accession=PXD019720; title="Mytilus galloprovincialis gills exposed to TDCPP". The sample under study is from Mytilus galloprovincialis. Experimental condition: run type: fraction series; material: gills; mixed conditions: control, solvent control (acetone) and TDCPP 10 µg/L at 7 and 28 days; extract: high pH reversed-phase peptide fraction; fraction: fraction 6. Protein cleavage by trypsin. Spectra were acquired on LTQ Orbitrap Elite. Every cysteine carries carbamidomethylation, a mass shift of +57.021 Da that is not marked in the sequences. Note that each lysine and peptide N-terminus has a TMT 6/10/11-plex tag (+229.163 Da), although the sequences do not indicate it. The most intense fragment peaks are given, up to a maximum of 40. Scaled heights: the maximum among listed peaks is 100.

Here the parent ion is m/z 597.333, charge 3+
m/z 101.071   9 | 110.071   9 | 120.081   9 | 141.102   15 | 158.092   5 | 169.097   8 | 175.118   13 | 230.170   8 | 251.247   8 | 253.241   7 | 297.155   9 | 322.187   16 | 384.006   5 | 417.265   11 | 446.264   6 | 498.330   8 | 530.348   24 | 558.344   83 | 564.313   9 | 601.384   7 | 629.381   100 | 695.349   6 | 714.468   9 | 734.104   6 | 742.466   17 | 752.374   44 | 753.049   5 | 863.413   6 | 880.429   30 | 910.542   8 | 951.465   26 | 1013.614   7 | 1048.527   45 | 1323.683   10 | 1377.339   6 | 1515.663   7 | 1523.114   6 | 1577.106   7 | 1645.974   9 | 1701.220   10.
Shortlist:
1) SQIAIPAQGMIEFR, probability 0.99
Modified residues: only the fixed ones; Molecular formula: C77[13C]4H133N20[15N]O22S; Share of listed intensity explained: 81%; Bonds covered: 10 of 13; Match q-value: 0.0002; Taxon: Mytilus galloprovincialis; Neutral mass: 1788.977 Da; Residues the ladder does not order: S1-I3, I11-E12
Assigned peaks: b4 = 629.381, b3 = 558.344, y9 = 1048.527, y6 = 752.374, y7 = 880.429, y8 = 951.465, a3 = 530.348, b5 = 742.466, y2 = 322.187, int. PA-CO = 141.102, y1 = 175.118, a2 = 417.265, Imm-Q = 101.071, a5 = 714.468, y4 = 564.313, Imm-F = 120.081, int. PAQ = 297.155, tag ion = 230.170, b7 = 910.542, int. PA = 169.097, a4 = 601.384, y5 = 695.349, y7-NH3 = 863.413, y1-NH3 = 158.092